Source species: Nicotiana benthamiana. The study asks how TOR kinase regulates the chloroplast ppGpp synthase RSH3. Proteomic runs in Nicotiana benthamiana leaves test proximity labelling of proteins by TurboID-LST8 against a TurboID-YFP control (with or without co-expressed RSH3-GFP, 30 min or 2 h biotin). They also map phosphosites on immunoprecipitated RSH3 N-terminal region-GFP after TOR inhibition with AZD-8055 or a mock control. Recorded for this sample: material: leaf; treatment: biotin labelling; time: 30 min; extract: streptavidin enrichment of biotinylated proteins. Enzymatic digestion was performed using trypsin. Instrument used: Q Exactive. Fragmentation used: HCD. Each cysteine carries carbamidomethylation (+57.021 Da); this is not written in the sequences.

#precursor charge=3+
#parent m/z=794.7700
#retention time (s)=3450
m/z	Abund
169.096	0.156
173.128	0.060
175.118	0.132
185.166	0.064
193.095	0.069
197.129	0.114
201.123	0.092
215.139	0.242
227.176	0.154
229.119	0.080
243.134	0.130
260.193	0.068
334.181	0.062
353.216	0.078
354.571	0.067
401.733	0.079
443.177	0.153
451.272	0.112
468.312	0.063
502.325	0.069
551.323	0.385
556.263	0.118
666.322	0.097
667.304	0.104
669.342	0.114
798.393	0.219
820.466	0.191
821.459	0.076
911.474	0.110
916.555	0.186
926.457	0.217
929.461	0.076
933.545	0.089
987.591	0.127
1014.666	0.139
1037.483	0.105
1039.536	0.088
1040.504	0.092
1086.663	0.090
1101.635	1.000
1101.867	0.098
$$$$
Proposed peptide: ELPSEELLEQLPALQQLLYR
Reliability: 0.99
Modifications: none | Chemical formula: C108H176N26O34 | Explained intensity: 61% | Bond coverage: 10 of 19
Fragment annotation: 1101.635 = y9 | 551.323 = y9²⁺ | 215.139 = a2 | 798.393 = b7 | 820.466 = y6 | 169.096 = internal PA | 227.176 = internal LL | 443.177 = internal PSEE | 175.118 = y1 | 243.134 = b2 | 556.263 = b5 | 669.342 = internal PSEELL | 451.272 = y3 | 911.474 = b8 | 667.304 = b6-H2O | 1040.504 = b9 | 933.545 = y7